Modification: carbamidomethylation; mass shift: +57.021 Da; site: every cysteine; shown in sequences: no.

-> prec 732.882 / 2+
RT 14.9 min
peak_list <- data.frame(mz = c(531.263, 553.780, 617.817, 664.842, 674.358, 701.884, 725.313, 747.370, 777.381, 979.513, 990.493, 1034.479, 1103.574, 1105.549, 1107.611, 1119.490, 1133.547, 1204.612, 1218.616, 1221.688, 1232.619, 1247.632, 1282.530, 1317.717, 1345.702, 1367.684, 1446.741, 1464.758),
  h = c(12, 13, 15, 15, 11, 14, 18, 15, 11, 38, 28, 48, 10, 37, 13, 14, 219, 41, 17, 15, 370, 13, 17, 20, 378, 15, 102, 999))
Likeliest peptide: LEDKPGHQEVVLT, probability 99%
Calculated monoisotopic mass: 1463.7620 Da
Explained intensity: 86%
Backbone bonds with an ion: 7 of 12
Protein: Mitochondrial glyco protein (PDIGIT_LOCUS12127, A0A9W4XSG3)
Position in protein: 101-113
Species: Periconia digitata
Measured neutral mass: 1463.749 Da
Identified fragments:
- 664.842: b(12)-NH3++
- 777.381: b(7)
- 979.513: y(9)
- 1034.479: b(9)
- 1105.549: a(10)
- 1107.611: y(10)
- 1133.547: b(10)
- 1204.612: y(11)-H2O
- 1232.619: b(11)
- 1345.702: b(12)
- 1464.758: p

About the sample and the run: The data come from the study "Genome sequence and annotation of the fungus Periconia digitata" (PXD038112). Biological source: Periconia digitata. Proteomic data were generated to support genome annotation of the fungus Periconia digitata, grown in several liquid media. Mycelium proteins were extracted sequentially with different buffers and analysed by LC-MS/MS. Sample details: strain: Y3 (CNCM I-4278); material: mycelium. The peptides result from digestion with trypsin. The spectra were recorded on timsTOF Pro.